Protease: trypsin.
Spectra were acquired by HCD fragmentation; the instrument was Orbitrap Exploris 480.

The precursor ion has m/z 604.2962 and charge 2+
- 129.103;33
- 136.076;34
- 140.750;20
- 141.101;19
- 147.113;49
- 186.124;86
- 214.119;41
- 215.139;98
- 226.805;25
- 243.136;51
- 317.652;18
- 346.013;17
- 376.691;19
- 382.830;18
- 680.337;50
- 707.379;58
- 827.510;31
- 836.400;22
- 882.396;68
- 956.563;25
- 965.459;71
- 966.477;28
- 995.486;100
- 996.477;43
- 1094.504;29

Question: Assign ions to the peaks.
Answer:
* 147.113 = y1
* 707.379 = y6
* 965.459 = y8
* 1094.504 = y9
* 243.136 = b2
* 129.103 = y1-H2O
* 215.139 = a2

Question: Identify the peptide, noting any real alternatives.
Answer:
- LEEEGEQFVK: very strong